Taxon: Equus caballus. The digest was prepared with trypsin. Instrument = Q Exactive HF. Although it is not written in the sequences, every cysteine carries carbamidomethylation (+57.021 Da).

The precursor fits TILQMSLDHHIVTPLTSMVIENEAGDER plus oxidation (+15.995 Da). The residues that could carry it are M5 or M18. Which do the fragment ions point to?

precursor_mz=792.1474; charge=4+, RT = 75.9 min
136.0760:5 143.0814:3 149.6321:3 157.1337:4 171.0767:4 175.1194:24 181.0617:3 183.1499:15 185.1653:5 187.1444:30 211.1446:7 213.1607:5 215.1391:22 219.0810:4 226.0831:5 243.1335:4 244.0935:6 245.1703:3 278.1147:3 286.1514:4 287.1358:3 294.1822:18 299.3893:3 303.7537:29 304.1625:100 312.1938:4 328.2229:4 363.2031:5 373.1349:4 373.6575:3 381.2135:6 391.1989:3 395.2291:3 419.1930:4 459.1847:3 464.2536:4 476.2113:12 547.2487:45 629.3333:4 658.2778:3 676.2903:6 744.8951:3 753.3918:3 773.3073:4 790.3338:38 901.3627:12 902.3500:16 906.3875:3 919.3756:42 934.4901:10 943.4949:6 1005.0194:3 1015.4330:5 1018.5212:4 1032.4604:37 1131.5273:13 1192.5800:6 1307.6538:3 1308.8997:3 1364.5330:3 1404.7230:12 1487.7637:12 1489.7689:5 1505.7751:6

M5 bears the modification, and the peptide is TILQM(ox)SLDHHIVTPLTSMVIENEAGDER. A modification at M5 accounts for b10 at 1192.5800, b12 at 1404.7230 and b13 at 1505.7751, whereas one at M18 does not.

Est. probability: 0.98
Explained peaks: 175.1194 y1, 304.1625 y2, 419.1930 y3, 476.2113 y4, 547.2487 y5, 676.2903 y6, 790.3338 y7, 919.3756 y8, 1032.4604 y9, 1131.5273 y10, 215.1391 b2, 328.2229 b3, 1192.5800 b10, 1404.7230 b12, 1505.7751 b13, 753.3918 b13²⁺, 286.1514 y2-H2O, 287.1358 y2-NH3, 459.1847 y4-NH3, 658.2778 y6-H2O, 773.3073 y7-NH3, 901.3627 y8-H2O, 902.3500 y8-NH3, 1015.4330 y9-NH3, 1487.7637 b13-H2O, 943.4949 b17-H2O²⁺, 187.1444 a2, 183.1499 internal PL-CO, 185.1653 internal IV-CO, 211.1446 internal PL, 213.1607 internal IV, 219.0810 internal SM, 226.0831 internal EN-H2O, 243.1335 internal IE, 244.0935 internal EN, 294.1822 internal TPL-H2O, 312.1938 internal TPL, 373.1349 internal ENE, 629.3333 internal PLTSMV